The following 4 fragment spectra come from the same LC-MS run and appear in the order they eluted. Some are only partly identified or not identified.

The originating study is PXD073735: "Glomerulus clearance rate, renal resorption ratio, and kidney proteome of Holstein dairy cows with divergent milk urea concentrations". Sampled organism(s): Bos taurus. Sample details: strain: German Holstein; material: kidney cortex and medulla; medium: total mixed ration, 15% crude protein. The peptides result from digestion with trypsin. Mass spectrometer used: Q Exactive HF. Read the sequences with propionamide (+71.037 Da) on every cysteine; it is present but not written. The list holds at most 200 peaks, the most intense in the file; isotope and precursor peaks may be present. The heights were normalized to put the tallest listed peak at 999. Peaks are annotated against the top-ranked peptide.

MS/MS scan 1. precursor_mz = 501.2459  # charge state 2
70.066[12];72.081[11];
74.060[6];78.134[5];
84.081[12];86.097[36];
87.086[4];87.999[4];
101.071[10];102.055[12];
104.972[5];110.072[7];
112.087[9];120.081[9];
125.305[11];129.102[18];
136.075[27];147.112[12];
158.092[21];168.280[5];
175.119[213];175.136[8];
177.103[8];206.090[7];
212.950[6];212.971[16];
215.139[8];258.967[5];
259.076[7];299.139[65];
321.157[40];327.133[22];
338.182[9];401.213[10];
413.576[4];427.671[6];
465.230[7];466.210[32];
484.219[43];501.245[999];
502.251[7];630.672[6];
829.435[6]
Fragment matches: none
Best match: unassigned
Measured neutral mass: 1000.477 Da

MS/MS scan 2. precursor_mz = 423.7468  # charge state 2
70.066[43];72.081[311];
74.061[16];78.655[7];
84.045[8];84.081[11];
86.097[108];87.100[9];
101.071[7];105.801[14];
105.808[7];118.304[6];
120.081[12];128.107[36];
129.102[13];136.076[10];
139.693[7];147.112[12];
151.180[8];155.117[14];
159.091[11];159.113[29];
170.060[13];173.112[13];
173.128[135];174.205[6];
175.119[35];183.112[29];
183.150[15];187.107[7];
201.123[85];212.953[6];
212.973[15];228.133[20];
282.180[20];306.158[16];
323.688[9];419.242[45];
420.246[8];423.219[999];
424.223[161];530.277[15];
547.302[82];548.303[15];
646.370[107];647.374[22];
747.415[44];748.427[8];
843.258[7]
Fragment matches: y1 +R at 175.119; y2 +M at 306.158; y3 +L at 419.242; y4 +Q at 547.302; y5 +V at 646.370; y5++ at 323.688; y6 +T at 747.415; b2 +VT at 201.123; y4-NH3 at 530.277; b2-H2O at 183.112; b3-H2O at 282.180; a2 at 173.128; int. VQ at 228.133; imm. V at 72.081; imm. T at 74.061; imm. Q-NH3 at 84.045; imm. L/I at 86.097; imm. Q at 101.071; imm. L/I 13C at 87.100; y3 13C at 420.246; y4 13C at 548.303; y5 13C at 647.374
Best match: VTVQLMR (95%)
Mods: none
Bonds covered: 6 of 6
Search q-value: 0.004
From protein: Protein HP-20 homolog (Q2KIT0)
Organism: Bos taurus
Measured neutral mass: 845.479 Da

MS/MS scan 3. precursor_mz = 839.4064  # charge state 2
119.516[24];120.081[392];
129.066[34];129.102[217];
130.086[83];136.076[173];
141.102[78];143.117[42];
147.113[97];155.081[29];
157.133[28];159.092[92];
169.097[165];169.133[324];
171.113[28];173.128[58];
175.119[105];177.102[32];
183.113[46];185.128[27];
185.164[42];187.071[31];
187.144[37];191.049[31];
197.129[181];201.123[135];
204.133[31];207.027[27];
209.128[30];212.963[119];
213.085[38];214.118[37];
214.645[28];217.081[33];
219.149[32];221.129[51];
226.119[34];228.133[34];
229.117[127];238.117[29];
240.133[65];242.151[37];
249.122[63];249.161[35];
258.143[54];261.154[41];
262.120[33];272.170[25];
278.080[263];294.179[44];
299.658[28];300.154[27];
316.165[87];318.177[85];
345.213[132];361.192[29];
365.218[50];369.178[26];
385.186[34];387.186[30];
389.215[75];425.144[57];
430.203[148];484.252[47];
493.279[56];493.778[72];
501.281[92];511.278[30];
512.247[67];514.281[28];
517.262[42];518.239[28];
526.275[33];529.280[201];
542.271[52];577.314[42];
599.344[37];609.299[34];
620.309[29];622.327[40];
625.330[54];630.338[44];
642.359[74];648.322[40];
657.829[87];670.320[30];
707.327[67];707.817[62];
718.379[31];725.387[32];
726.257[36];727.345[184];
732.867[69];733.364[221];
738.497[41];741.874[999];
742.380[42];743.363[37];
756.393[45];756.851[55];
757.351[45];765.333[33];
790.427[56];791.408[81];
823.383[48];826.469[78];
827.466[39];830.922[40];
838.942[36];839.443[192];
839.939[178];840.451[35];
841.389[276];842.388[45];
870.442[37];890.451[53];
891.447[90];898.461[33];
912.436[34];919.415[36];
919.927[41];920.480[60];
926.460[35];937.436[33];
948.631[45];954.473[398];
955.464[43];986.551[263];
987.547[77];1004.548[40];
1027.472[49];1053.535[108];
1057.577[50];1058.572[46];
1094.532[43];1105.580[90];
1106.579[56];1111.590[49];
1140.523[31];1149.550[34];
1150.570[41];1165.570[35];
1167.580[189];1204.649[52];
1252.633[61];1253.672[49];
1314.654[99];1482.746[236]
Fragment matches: none
Best match: none found
Measured neutral mass: 1676.798 Da

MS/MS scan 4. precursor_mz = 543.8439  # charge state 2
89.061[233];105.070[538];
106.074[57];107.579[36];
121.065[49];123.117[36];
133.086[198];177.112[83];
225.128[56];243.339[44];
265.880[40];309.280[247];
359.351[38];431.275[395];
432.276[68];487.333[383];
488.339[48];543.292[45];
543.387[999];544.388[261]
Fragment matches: y4 at 431.275; y4 13C at 432.276
Best match: KLMVALAKGR (35%)
Measured neutral mass: 1085.673 Da